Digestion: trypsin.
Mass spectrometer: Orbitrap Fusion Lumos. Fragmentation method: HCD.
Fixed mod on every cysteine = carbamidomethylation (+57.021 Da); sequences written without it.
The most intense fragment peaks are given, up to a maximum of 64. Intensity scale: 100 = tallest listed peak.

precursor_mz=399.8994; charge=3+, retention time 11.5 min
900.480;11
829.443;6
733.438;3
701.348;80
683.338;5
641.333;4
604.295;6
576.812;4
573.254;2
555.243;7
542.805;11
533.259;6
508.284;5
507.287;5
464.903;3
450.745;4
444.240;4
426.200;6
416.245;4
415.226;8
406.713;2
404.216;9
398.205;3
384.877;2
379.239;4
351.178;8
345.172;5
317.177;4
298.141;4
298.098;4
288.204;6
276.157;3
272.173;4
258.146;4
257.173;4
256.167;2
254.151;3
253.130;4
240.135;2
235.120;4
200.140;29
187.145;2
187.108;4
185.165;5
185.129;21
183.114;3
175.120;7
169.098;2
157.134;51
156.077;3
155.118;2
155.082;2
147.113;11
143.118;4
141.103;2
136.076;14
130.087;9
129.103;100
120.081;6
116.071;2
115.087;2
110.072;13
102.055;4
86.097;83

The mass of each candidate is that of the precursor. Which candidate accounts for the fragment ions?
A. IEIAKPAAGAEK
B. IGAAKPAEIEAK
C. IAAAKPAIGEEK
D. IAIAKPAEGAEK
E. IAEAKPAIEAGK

Pick D, IAIAKPAEGAEK.

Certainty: 99%
Peak annotations: 86.10 immonium L/I | 102.06 immonium E | 129.10 y1-H2O+ | 130.09 y1-NH3+ | 141.10 internal PA-CO | 147.11 y1+ | 157.13 a2+ | 169.10 internal PA | 185.13 b2+ | 200.14 internal AK | 256.17 internal AIA | 258.15 y2-H2O+ | 276.16 y2+ | 298.14 internal PAE | 351.18 y7++ | 404.22 y4+ | 406.71 y8-NH3++ | 415.23 y8++ | 426.20 internal PAEGA | 450.75 y9++ | 507.29 y10++ | 533.26 y5+ | 542.81 y11++ | 555.24 internal PAEGAE | 604.30 y6+ | 683.34 y7-H2O+ | 701.35 y7+ | 829.44 y8+ | 900.48 y9+